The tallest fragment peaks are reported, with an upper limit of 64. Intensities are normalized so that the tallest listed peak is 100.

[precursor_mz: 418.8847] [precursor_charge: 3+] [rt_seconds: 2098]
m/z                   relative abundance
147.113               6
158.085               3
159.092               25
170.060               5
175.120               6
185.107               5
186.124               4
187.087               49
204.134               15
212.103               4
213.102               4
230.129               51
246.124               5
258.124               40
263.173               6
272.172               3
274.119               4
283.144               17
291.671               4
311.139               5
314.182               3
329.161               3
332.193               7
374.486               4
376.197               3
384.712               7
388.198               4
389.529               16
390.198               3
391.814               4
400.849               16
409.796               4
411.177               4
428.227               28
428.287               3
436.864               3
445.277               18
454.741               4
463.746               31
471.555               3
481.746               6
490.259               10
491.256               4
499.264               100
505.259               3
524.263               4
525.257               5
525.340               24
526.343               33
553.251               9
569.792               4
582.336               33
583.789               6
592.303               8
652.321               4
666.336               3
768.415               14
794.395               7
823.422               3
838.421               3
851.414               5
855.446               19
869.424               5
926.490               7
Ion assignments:
* 147.113 = y1 +K
* 204.134 = y2 +G
* 332.193 = y3 +Q
* 445.277 = y4 +I
* 582.336 = y5 +H
* 291.671 = y5++
* 768.415 = y6 +W
* 384.712 = y6++
* 855.446 = y7 +S
* 428.227 = y7++
* 926.490 = y8 +A
* 463.746 = y8++
* 499.264 = y9++ +A
* 592.303 = y10++ +W
* 258.124 = b2 +AW
* 329.161 = b3 +A
* 186.124 = y2-H2O
* 314.182 = y3-H2O
* 158.085 = y3-NH3++
* 376.197 = y6-NH3++
* 838.421 = y7-NH3
* 454.741 = y8-H2O++
* 490.259 = y9-H2O++
* 583.789 = y10-NH3++
* 230.129 = a2
* 246.124 = internal-SW-CO
* 274.119 = internal-SW
* 411.177 = internal-SWH
* 524.263 = internal-SWHI
* 159.092 = imm. W
Matches: {"AWAASWHIQGK": "confident, 99%"}
Modified residues: none; Formula: C59H83N17O14; Mass error: +1.4 ppm; Intensity explained: 63%; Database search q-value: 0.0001; Protein match: AP2 domain transcription factor AP2XII-1 (AP2XII1, S8EQW3); Measured neutral mass: 1253.632 Da; Stretches of unproven order: none

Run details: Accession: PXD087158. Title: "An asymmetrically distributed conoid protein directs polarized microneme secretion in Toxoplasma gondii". Sample: Toxoplasma gondii ME49. The sample: extract: streptavidin enrichment of biotinylated proteins, in-gel tryptic digest. Proteolysis: trypsin.